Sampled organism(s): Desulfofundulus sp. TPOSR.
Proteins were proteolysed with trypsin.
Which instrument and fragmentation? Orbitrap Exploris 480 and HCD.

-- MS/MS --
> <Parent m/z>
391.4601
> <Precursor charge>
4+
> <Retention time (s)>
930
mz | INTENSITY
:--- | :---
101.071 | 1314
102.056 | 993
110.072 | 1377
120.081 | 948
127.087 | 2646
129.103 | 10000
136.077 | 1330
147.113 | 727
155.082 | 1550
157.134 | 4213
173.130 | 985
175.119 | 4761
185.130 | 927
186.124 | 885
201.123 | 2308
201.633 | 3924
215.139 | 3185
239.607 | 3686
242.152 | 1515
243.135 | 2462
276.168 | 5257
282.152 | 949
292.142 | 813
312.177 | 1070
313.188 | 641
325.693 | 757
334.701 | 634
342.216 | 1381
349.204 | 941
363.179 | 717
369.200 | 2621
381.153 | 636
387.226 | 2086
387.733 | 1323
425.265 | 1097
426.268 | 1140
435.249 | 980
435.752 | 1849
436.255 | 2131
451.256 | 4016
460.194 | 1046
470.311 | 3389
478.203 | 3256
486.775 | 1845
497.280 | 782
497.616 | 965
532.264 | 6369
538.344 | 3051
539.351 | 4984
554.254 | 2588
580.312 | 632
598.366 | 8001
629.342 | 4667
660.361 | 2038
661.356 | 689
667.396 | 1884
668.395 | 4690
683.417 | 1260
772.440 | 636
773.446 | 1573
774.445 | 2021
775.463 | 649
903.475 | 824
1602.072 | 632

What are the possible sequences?
PGHADLAGALKYGHR, secure

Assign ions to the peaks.
175.119 -> y(1)+, 312.177 -> y(2)+, 369.200 -> y(3)+, 532.264 -> y(4)+, 660.361 -> y(5)+, 773.446 -> y(6)+, 387.226 -> y(6)++, 451.256 -> y(8)++, 486.775 -> y(9)++, 155.082 -> b(2)+, 292.142 -> b(3)+, 363.179 -> b(4)+, 478.203 -> b(5)+, 239.607 -> b(5)++, 903.475 -> b(10)+, 460.194 -> b(5)-H2O+, 127.087 -> a(2)+, 242.152 -> int(LAG), 313.188 -> int(LAGA), 381.153 -> int(GHAD), 110.072 -> imm. H, 136.077 -> imm. Y